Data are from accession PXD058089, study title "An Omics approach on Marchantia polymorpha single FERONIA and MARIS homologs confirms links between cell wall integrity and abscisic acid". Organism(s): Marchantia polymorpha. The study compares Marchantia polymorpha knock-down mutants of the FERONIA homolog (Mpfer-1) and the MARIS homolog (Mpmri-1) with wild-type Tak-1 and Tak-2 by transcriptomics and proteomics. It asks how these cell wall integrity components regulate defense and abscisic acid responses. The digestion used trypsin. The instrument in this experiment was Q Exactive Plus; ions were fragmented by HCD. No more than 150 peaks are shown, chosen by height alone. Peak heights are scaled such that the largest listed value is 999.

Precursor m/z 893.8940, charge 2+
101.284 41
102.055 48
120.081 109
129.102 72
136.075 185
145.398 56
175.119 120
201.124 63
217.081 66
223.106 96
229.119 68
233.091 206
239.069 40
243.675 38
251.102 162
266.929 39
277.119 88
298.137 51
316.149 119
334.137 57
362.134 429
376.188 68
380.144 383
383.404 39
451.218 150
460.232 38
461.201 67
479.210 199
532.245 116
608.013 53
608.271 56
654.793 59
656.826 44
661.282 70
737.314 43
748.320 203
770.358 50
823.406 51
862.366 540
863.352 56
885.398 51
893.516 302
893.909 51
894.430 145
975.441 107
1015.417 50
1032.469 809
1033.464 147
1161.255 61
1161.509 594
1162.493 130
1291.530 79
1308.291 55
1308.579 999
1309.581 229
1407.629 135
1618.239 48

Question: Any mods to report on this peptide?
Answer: No.

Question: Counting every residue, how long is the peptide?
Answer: 15 residues in total.

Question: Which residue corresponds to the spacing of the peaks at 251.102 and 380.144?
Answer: The peaks are 129.042 apart, matching glutamate (E) with residue mass 129.043.

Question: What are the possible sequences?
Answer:
1. YSEVFEGINSENNER (confidence 99%)

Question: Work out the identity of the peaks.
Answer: 1308.579 (y11); 1032.469 (y9); 1161.509 (y10); 862.366 (y7); 362.134 (b3-H2O); 380.144 (b3); 1309.581 (y11 iso1); 233.091 (b2-H2O); 748.320 (y6); 479.210 (b4); 136.075 (imm(Y)); 251.102 (b2); 451.218 (a4); 1033.464 (y9 iso1); 175.119 (y1); 316.149 (int(SEV)); 532.245 (y4); 120.081 (imm(F)); 975.441 (y8); 223.106 (a2); 277.119 (int(FE)); 661.282 (y5); 376.188 (int(EVF)); 229.119 (int(EV)); 461.201 (b4-H2O); 217.081 (int(SE)); 201.124 (int(EV-CO)); 654.793 (y11++); 334.137 (int(FEG)); 608.271 (b5-H2O); 298.137 (int(SEV-H2O)); 102.055 (imm(E)); 737.314 (b6-H2O)

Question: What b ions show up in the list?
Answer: b2, b3 and b4.

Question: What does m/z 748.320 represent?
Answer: m/z 748.320 is assigned as y6, that is, the last 6 residues (SENNER), charge 1+.

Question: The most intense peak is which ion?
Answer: The peak at m/z 1308.579 comes from y11, that is, the last 11 residues (FEGINSENNER), charge 1+.